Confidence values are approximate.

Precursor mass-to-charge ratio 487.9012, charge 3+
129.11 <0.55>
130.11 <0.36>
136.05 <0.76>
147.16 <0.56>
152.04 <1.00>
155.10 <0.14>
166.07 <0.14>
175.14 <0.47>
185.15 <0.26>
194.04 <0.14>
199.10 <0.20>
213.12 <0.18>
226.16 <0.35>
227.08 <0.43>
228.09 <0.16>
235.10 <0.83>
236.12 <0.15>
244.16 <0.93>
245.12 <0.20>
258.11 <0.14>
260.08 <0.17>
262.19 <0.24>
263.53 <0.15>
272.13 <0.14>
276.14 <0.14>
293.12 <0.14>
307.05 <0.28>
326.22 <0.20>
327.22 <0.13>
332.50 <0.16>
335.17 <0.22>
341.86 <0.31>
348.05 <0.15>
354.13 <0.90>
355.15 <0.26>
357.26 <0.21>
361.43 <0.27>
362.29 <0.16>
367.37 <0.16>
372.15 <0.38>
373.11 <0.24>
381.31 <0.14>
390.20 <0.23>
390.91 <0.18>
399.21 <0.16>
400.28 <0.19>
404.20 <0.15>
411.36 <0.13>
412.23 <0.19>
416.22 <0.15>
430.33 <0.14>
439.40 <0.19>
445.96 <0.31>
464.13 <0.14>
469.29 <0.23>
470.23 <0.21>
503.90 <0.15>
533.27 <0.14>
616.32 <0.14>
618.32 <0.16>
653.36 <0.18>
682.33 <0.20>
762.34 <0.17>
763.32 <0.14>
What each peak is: 244.16 y2, 354.13 b3-H2O, 235.10 b2, 147.16 y1, 129.11 y1-H2O, 372.15 b3, 226.16 y2-H2O, 341.86 y6 2+ or b7-H3PO4 2+, 355.15 b3-H2O M+1, 390.20 b8-H3PO4 2+, 357.26 y3, 682.33 y6 or b7-H3PO4, 439.40 b8 2+ or b12 3+, 390.91 b7 2+, 503.90 b9 2+
Peptide: HPHPGSS[Phospho]PEVLPK, more likely than not; HPHPGS[Phospho]SPEVLPK, less likely
Localization is not certain.
From protein: Coiled-coil domain-containing protein 85A (Ccdc85a, Q5SP85); Protein positions: 290-302; Species: Mus musculus; Neutral mass: 1460.682 Da

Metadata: Species sampled: Mus musculus. Measurements were performed with Orbitrap Fusion Lumos as the instrument. Fragments were measured at unit resolution, so match them within 0.5 m/z.